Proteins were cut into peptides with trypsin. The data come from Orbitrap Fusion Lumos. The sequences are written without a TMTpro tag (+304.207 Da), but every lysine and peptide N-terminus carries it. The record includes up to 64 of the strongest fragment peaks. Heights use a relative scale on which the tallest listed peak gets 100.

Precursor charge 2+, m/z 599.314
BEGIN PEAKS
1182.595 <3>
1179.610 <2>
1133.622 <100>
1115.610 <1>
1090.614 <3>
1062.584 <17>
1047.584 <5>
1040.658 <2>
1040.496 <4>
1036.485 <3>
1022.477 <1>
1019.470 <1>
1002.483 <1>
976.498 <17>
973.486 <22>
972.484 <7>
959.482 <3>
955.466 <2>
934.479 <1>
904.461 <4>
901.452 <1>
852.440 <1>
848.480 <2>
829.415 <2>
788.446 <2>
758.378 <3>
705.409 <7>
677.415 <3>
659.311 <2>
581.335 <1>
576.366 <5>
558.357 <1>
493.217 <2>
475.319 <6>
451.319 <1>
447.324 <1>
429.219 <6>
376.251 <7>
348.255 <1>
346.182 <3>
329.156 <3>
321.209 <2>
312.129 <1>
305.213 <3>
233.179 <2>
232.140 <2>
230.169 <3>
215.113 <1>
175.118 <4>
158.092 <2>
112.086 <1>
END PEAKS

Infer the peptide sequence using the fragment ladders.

Given a precursor m/z of 599.314 and a charge of 2+, the neutral mass equals 1196.613 Da.

Here is the y series, read from the C-terminus and starting from water plus a proton (19.018):
y1 175.118: +156.100 = R
y2 232.140: +57.022 = G
y3 346.182: +114.042 = N
y4 493.217: +147.035 = M(+15.99)
Subtracting the last y ion from MH+: 704.40 = an unassigned stretch

b ions: N-terminus first, starting mass one proton (1.007):
b1 376.251: +375.244 = A with the terminal +304.21
b2 475.319: +99.068 = V
b3 576.366: +101.047 = T
b4 705.409: +129.043 = E
b5 852.440: +147.031 = M(+15.99)
Taking water and the last b ion from MH+ leaves 327.17 = an unassigned stretch

Record: peptide AVTEM(ox)NGR, matched; mass 1196.614 Da, calculated.

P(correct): 99%
Peak identities: 175.118 y1, 232.140 y2, 346.182 y3, 493.217 y4, 376.251 b1, 475.319 b2, 576.366 b3, 705.409 b4, 852.440 b5, 158.092 y1-NH3, 215.113 y2-NH3, 329.156 y3-NH3, 429.219 y4-CH4SO, 659.311 y6-CH4SO, 758.378 y7-CH4SO, 558.357 b3-H2O, 788.446 b5-CH4SO, 348.255 a1, 447.324 a2, 677.415 a4, 112.086 imm(R-NH3), 305.213 intact tag